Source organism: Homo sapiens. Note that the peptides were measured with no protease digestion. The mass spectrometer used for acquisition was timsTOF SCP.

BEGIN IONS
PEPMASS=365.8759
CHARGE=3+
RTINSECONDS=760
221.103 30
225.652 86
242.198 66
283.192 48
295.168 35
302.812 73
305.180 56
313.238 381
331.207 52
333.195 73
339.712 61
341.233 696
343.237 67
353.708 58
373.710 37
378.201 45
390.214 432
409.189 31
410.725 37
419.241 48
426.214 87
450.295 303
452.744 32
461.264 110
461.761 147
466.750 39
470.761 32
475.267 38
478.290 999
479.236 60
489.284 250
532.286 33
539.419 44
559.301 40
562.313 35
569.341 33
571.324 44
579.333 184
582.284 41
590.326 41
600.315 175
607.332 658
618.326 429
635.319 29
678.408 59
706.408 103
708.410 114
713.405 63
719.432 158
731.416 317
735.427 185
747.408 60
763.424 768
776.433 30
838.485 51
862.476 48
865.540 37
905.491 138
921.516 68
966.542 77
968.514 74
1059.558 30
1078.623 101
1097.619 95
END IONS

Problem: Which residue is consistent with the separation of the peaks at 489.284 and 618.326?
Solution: The spacing of 129.042 matches glutamate (E), whose residue mass is 129.043.

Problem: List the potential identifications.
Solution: RLAHEVGWK
Confidence: 99%

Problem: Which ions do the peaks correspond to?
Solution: 242.198 = a2, 295.168 = b5-H2O^2+, 313.238 = a3, 333.195 = y2, 341.233 = b3, 353.708 = b6^2+, 373.710 = b7-NH3^2+, 378.201 = y6^2+, 390.214 = y3, 450.295 = a4, 461.264 = b4-NH3, 466.750 = b8-NH3^2+, 475.267 = b8^2+, 478.290 = b4, 489.284 = y4, 579.333 = a5, 600.315 = y5-H2O, 607.332 = b5, 618.326 = y5, 678.408 = a6, 706.408 = b6, 735.427 = a7, 763.424 = b7, 921.516 = y8-H2O

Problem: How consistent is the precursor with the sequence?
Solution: The calculated m/z comes out at 365.8734, for an error of +6.7 ppm.